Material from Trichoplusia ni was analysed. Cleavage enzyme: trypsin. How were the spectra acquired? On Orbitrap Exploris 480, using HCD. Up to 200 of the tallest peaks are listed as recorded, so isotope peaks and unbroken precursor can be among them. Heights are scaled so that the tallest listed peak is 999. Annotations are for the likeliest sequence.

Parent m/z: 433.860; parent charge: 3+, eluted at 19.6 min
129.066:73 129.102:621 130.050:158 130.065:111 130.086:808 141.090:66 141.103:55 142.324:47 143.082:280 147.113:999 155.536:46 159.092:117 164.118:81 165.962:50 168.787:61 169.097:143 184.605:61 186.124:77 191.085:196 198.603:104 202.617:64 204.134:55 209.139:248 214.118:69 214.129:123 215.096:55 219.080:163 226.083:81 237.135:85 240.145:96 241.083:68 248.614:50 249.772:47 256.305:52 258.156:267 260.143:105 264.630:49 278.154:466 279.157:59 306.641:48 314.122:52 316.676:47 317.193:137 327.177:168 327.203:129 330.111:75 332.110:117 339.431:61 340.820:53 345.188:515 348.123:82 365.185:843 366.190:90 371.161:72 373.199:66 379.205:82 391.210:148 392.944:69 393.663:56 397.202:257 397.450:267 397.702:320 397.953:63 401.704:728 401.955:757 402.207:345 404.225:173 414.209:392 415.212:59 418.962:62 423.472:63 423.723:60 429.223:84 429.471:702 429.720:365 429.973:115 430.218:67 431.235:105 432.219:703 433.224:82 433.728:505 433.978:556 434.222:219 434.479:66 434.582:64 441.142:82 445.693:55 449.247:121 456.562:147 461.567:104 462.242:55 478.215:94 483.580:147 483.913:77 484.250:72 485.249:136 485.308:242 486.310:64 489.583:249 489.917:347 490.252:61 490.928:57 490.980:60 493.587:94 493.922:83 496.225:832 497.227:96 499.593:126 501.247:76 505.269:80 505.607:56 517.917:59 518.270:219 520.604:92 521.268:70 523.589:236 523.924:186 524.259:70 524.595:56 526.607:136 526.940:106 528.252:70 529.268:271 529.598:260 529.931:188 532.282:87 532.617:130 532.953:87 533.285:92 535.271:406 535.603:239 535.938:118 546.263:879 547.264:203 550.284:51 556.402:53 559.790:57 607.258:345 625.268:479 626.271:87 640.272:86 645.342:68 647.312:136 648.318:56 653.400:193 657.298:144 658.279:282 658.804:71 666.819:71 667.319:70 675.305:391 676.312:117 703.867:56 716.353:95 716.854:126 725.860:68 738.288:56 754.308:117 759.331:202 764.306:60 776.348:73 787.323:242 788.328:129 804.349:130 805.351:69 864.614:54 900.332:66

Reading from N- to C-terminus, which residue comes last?
It is lysine (K).

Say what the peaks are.
129.10: y1-H2O; 130.09: y1-NH3; 147.11: y1; 191.09: int MS-CO; 219.08: int MS; 240.15: b2-H2O; 248.61: y4^2; 258.16: b2; 260.14: y2-H2O; 264.63: b5-H2O^2; 278.15: y2; 279.16: y2+i; 317.19: a3; 327.18: b3-H2O; 330.11: int EMS-H2O; 345.19: b3; 348.12: int EMS; 365.19: y3; 366.19: y3+i; 404.23: a4; 414.21: b4-H2O; 415.21: b4-H2O+i; 432.22: b4; 433.22: b4+i; 478.22: y4-H2O; 496.23: y4; 497.23: y4+i; 518.27: a5; 528.25: b5-H2O; 546.26: b5; 547.26: b5+i; 607.26: y5-H2O; 625.27: y5; 626.27: y5+i; 647.31: a6; 648.32: a6+i; 657.30: b6-H2O; 658.28: b6-NH3; 675.31: b6; 676.31: b6+i; 754.31: y6; 776.35: a7; 787.32: b7-NH3; 788.33: b7-NH3+i; 804.35: b7; 805.35: b7+i

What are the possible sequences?
RTSSNEEMSMK (confidence 99%)

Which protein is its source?
Paired amphipathic helix protein Sin3b (LOC113504319, A0A7E5WQC9), residues 1034 to 1044 (shared; other genes: 1).

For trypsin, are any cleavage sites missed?
Yes; the enzyme missed 1, after R1.